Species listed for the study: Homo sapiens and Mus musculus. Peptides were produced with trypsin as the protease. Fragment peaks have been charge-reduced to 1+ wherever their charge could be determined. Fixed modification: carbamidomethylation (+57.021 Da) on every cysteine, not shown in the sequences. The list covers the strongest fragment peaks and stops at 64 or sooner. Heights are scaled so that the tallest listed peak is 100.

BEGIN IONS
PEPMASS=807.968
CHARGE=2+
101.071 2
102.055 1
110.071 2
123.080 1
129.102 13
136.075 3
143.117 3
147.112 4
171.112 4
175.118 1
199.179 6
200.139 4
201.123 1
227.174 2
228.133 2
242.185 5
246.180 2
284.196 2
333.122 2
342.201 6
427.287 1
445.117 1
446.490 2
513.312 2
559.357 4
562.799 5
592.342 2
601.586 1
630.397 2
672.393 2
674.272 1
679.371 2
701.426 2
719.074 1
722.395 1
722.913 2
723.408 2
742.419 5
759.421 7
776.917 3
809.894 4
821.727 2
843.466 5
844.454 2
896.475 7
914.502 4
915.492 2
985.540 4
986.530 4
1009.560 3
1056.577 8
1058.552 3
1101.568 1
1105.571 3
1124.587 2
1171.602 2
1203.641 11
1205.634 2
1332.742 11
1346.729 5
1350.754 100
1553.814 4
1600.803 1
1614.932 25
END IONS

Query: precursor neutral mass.
Using (m/z − 1.00728) × 2, the mass is 1613.921 Da.

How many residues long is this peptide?
17 residues in total.

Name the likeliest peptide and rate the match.
AVLKFAAATGATPIAGR
Match confidence: very strong, 99%
Alternative assignments: none in contention

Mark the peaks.
- 175.118: y1
- 513.312: y5
- 742.419: y8
- 843.466: y9
- 914.502: y10
- 985.540: y11
- 1056.577: y12
- 1203.641: y13
- 722.913: y15++
- 171.112: b2
- 284.196: b3
- 559.357: b5
- 630.397: b6
- 701.426: b7
- 143.117: a2
- 1614.932: prec

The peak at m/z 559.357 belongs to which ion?
The peak at m/z 559.357 comes from b5, that is, the first 5 residues (AVLKF), charge 1+.

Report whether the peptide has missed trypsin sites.
The missed-cleavage count is 1, with no cut after K4.